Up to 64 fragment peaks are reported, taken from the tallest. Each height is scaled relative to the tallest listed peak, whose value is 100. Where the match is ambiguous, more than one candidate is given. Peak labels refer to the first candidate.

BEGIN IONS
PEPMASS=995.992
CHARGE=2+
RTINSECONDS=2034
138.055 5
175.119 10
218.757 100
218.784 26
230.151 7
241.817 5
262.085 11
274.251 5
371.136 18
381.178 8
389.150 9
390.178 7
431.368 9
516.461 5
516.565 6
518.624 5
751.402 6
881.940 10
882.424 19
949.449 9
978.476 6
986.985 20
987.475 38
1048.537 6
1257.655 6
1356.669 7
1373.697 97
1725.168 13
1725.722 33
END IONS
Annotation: 175.119: y1 +R | 1048.537: y9 | 1373.697: y12 +PVE | 751.402: y13(2+) +K | 881.940: y15(2+) +C[Carbamidomethyl]T | 389.150: b3 +EVC[Carbamidomethyl] | 1356.669: y12-NH3 | 371.136: b3-H2O | 986.985: p-H2O(2+) | 987.475: p-NH3(2+) | 230.151: internal TK | 262.085: internal C[Carbamidomethyl]T
Best candidate: EVC[Carbamidomethyl]TKPVEVHTVEGNHR
Posterior probability: 0.90
PTMs: carbamidomethylation on C3; Formula: C83H135N27O28S; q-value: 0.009; Precursor neutral mass: 1989.969 Da; Order not fixed by the main ion series: E1-V2, P6-E8, V9-H16

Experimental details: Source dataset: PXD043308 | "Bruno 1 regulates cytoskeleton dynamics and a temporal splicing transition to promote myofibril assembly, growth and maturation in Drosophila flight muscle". Source species: Drosophila melanogaster. The proteins had been digested by trypsin. Fragmentation: HCD; instrument: Q Exactive HF.